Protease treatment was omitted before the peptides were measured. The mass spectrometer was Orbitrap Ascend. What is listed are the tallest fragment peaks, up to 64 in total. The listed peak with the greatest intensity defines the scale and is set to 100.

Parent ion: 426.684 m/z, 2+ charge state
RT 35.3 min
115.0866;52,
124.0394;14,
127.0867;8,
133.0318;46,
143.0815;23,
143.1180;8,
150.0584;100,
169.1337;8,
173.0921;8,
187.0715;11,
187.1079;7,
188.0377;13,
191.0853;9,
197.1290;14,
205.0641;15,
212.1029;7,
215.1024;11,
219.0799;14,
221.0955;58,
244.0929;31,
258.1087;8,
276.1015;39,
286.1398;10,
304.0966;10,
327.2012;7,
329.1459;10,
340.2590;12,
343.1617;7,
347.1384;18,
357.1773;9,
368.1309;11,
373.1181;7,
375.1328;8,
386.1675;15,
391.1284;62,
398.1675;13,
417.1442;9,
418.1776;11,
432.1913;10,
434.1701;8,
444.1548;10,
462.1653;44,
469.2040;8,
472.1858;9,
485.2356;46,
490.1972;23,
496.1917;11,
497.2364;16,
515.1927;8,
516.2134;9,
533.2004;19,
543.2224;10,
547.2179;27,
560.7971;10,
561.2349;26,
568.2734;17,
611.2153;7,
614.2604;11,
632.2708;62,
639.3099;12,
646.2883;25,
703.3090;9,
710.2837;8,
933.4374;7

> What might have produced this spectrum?
AAVDAGM[Oxidation]AM (0.99)

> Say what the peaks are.
  115.0866 a_2
  143.0815 b_2
  150.0584 y_1
  221.0955 y_2
  244.0929 internal-DAG
  276.1015 internal-AGM[Oxidation]
  286.1398 internal-AVD
  343.1617 internal-VDAG
  347.1384 internal-AGM[Oxidation]A
  357.1773 b_4
  368.1309 y_3
  391.1284 internal-DAGM[Oxidation]
  432.1913 y_5-CH4SO
  485.2356 b_6
  496.1917 y_5
  547.2179 y_6-CH4SO
  568.2734 b_7-CH4SO
  611.2153 y_6
  614.2604 b_7-H2O
  632.2708 b_7
  639.3099 b_8-CH4SO
  646.2883 y_7-CH4SO
  703.3090 b_8
  710.2837 y_7

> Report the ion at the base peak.
Ion y_1 is the peak at m/z 150.0584: the last residue (M), charge 1+.

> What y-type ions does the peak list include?
y1, y2, y3, y5, y6 and y7.